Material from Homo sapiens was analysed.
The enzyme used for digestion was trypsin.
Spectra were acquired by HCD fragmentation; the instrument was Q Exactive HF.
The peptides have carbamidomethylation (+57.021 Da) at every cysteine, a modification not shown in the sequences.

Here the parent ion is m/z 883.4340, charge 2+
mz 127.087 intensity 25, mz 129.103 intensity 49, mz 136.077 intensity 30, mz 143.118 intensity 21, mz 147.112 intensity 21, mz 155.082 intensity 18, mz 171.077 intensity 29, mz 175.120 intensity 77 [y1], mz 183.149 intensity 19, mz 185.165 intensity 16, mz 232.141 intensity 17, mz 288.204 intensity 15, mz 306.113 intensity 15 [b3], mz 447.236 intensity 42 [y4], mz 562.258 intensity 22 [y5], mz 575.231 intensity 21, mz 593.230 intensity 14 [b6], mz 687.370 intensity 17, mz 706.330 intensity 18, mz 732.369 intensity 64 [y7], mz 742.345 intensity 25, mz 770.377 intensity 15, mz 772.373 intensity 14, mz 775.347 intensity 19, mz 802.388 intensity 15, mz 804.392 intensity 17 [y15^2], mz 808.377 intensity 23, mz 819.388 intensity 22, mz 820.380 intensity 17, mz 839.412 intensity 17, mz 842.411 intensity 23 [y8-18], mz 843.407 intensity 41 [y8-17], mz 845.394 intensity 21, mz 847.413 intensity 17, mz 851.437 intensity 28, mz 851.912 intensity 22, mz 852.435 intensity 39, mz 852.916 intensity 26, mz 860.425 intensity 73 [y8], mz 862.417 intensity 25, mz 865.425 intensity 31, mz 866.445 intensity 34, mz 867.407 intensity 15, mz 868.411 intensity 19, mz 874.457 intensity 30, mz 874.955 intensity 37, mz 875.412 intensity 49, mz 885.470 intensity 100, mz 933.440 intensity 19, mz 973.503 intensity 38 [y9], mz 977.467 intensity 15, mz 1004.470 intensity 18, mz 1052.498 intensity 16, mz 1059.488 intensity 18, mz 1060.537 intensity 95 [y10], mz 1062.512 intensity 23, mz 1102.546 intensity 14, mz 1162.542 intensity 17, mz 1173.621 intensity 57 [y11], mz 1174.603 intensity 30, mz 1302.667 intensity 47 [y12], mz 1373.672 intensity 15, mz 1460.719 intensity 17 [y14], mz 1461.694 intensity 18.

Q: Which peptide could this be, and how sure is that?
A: ASM[+15.9949]SAELSIQGLDSANR, probability 0.99

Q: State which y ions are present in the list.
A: y1, y4, y5, y7, y8, y9, y10, y11, y12, y14 and y15.

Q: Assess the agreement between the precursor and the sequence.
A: Calculated m/z: 883.4229; error: +12.6 ppm.

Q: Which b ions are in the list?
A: b3 and b6.

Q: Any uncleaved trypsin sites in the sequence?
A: Missed sites: 0.